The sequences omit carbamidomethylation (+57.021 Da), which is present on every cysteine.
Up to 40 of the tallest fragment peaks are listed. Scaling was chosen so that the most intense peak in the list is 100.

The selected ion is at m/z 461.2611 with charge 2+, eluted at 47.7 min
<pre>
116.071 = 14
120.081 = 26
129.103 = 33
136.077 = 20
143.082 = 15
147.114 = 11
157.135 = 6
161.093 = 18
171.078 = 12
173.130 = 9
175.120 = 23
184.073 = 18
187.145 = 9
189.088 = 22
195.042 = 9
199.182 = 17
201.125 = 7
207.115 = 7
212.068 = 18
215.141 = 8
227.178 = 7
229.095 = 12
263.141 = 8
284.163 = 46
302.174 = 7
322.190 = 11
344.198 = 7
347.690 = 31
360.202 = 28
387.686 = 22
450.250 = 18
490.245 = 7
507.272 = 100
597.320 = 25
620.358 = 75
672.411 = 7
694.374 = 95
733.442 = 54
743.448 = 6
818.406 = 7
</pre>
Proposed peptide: STLLFGQR (very high)
Modified residues: none | Elemental formula: C41H68N12O12 | Bond coverage: 5 of 7 | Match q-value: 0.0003 | Protein match: Kinesin-1 heavy chain (KIF5B, P33176) | Residues: 314-321 | Measured neutral mass: 920.508 Da
Matched peaks:
- imm F, 120.081
- a(2), 161.093
- b(2)-H2O, 171.078
- y(1), 175.120
- int. TL-CO, 187.145
- b(2), 189.088
- int. LL-CO, 199.182
- int. TL, 215.141
- int. LL, 227.178
- b(3)-H2O, 284.163
- b(3), 302.174
- y(3), 360.202
- y(4)-NH3, 490.245
- y(4), 507.272
- y(5), 620.358
- y(6), 733.442

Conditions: The sample originates from Homo sapiens. Immunoprecipitation of C11orf52 in HEK293T cells to identify its interacting proteins, as part of the chromosome-centric human proteome project (uPE1 proteins). Digest: trypsin. The instrument used was Orbitrap Fusion Lumos.